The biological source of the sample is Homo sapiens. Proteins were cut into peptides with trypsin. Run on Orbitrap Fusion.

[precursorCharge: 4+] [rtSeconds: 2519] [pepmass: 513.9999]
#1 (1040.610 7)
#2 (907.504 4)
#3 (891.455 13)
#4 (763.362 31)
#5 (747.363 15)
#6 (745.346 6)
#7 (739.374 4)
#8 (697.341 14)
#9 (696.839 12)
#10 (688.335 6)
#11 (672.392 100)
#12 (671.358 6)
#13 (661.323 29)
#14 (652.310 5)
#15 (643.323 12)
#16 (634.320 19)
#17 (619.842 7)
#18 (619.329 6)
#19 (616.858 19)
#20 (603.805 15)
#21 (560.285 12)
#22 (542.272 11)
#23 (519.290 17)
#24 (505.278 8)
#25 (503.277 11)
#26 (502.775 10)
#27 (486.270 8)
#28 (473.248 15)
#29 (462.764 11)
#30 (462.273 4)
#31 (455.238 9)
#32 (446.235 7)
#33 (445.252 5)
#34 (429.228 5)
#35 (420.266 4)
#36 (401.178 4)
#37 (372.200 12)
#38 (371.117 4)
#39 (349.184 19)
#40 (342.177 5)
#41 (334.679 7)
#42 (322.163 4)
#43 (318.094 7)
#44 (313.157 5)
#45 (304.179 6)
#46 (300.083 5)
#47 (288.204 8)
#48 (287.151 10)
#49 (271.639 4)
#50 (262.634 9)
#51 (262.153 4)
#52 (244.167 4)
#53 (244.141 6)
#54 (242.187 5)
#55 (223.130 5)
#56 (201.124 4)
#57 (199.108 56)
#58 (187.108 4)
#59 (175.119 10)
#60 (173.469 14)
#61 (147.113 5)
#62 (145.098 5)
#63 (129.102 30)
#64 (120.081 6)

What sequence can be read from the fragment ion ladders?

For the precursor at m/z 513.9999 in charge state 4+, the neutral mass is 2051.970 Da.

y series (read from the C-terminus; start 19.018, water plus a proton):
y1 175.119: +156.101 = R
y2 262.153: +87.034 = S
y3 349.184: +87.031 = S
y4 462.273: +113.089 = L/I
y5 519.290: +57.017 = G
y6 634.320: +115.030 = D
y7 763.362: +129.042 = E
y8 891.455: +128.093 = K
From the last y ion up to MH+: 1161.52 = an unresolved gap

The b-ion series, read from the N-terminus, with a start of 1.007 (one proton):
b2 244.141: +243.134 = a gap that could be D + K, or R + S
b3 372.200: +128.059 = Q
b4 473.248: +101.048 = T
b5 560.285: +87.037 = S
b6 661.323: +101.038 = T

Joining the ladders at b 661.323 and y 891.455: 501.21 = an unresolved gap

From these steps alone: <gap 243.134>QTST<gap 501.21>KEDGLSSR. L is written for L/I.

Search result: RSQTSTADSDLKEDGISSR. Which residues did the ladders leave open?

RS accounts for the 243.134 gap (calc. 243.133).
ADSDL accounts for the 501.21 gap (calc. 501.207).
Peptide mass: 2051.972 Da (calculated).

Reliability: very strong
Annotation: 175.119 -> y1 | 201.124 -> int. IS | 242.187 -> int. LK | 244.141 -> b2 | 262.153 -> y2 | 271.639 -> b5-H2O(2+) | 300.083 -> int. DSD-H2O | 318.094 -> int. DSD | 322.163 -> b6-H2O(2+) | 349.184 -> y3 | 372.200 -> b3 | 445.252 -> a4 | 446.235 -> y8(2+) | 455.238 -> b4-H2O | 462.273 -> y4 | 473.248 -> b4 | 502.775 -> y9(2+) | 503.277 -> y9(2+) iso1 | 519.290 -> y5 | 542.272 -> b5-H2O | 560.285 -> b5 | 603.805 -> y11(2+) | 634.320 -> y6 | 643.323 -> b6-H2O | 652.310 -> y12-H2O(2+) | 661.323 -> b6 | 688.335 -> y13-NH3(2+) | 696.839 -> y13(2+) | 697.341 -> y13(2+) iso1 | 745.346 -> y7-H2O | 747.363 -> y14(2+) | 763.362 -> y7 | 891.455 -> y8